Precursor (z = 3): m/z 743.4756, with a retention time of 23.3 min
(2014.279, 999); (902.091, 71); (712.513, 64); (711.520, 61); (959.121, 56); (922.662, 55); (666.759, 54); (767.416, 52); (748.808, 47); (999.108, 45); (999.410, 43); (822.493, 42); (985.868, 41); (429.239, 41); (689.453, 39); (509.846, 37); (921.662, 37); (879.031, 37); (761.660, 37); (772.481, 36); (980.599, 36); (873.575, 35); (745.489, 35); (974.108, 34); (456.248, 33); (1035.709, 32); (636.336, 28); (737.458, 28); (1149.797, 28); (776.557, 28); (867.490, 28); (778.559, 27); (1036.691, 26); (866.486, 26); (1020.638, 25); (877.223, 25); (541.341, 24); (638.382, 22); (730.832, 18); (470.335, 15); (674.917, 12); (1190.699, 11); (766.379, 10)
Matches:
1. TIPNSLIIEVLNPIKLPLIK	90%
Mods: none
Elemental formula: C106H186N24O27
Mass error: +5.8 ppm
Matched intensity: 58%
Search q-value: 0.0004
Neutral mass: 2227.405 Da
Order not fixed by the main ion series: T1-I2, S5-I7, I8-L11, P13-I14, K15-L16, P17-K20
Matched peaks:
| m/z | ion |
|---|---|
| 470.335 | y4 |
| 711.520 | y6 +KL |
| 921.662 | y8 +PI |
| 1035.709 | y9 +N |
| 745.489 | y13^2 |
| 902.091 | y16^2 +SLI |
| 959.121 | y17^2 +N |
| 2014.279 | y18 +P |
| 509.846 | y9-NH3^2 |
| 999.108 | y18-NH3^2 |
| 737.458 | prec-H2O^3 |
| 456.248 | EVLN internal |

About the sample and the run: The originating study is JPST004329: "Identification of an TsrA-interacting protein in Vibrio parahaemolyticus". Sample conditions: organism: Vibrio parahaemolyticus; strain: RIMD2210633. The protein sample was treated with trypsin for digestion.